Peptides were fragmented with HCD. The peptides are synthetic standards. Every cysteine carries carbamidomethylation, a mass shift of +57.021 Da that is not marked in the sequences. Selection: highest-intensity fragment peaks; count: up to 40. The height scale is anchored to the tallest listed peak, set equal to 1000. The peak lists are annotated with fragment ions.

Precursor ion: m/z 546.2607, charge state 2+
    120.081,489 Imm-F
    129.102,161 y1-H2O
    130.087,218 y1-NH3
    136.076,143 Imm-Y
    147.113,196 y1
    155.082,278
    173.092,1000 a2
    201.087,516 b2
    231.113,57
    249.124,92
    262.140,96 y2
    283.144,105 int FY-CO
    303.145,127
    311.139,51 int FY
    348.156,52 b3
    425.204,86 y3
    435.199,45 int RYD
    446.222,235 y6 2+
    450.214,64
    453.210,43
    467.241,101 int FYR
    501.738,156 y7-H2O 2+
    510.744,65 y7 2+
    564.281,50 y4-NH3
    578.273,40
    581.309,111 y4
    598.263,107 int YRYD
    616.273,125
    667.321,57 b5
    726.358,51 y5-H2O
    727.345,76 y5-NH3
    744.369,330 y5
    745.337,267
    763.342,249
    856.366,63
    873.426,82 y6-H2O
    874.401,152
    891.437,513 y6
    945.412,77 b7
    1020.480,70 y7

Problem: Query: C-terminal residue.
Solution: The residue is lysine (K).

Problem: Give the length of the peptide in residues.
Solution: Residues: 8.

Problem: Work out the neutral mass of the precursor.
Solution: Evaluating 2 × (m/z − 1.00728) gives 1090.507 Da.

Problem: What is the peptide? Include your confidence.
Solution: AEFYRYDK (0.99)

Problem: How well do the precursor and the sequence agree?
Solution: Computed m/z 546.2615, giving -1.4 ppm error.

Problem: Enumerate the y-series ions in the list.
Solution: y1, y2, y3, y4, y5, y6 and y7.